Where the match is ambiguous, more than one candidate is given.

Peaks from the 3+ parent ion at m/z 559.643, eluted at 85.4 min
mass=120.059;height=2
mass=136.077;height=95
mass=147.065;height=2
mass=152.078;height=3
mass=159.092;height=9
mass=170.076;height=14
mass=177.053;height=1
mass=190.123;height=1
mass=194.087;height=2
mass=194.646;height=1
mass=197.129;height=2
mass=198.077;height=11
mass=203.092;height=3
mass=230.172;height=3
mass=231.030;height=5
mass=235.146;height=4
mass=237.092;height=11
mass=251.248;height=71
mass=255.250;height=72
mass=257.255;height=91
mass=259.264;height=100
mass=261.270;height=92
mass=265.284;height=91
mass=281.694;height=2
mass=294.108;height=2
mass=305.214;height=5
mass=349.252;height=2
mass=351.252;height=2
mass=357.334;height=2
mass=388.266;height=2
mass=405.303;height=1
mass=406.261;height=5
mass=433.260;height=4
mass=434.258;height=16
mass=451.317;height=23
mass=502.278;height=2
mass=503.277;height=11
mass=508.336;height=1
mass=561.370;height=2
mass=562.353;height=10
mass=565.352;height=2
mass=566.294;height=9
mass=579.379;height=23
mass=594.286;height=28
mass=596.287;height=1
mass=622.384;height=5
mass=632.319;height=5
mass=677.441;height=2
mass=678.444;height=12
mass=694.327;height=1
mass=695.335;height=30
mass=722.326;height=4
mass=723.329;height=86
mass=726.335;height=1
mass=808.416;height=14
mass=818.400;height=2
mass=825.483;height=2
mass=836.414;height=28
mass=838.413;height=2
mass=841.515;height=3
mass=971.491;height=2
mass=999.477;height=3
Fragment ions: y1 +K[+304.2071] at 451.317 | y2 +Q at 579.379 | y3 +V at 678.444 | y4 +Y at 841.515 | b1 +[+304.2071]-E at 434.258 | b2 +C[+57.0215] at 594.286 | b3 +E at 723.329 | b4 +I at 836.414 | b5 +Y at 999.477 | y2-H2O at 561.370 | y2-NH3 at 562.353 | b4-H2O at 818.400 | a1 at 406.261 | a2 at 566.294 | a3 at 695.335 | a4 at 808.416 | Y immonium at 136.077 | intact tag at 305.214
Match: [+304.2071]-EC[+57.0215]EIYVQK[+304.2071] 99%
Modified residues: a TMTpro tag on the N-terminus, carbamidomethylation on C2 and a TMTpro tag on K8
Molecular formula: C62[13C]14H123N13[15N]4O22S
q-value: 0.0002
Source protein: cAMP-dependent protein kinase type I-alpha regulatory subunit (Prkar1a, G3H853)
Residues whose order the peaks leave open: none

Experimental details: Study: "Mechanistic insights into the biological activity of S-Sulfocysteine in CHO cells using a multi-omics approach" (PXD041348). Derived from Cricetulus griseus. Sample details: run type: fraction series; strain: CHO-K1 GS; material: cells; extract: tryptic peptides, high pH reversed-phase fraction; fraction: fraction 2. Proteolysis: trypsin. Note that the instrument was timsTOF Pro.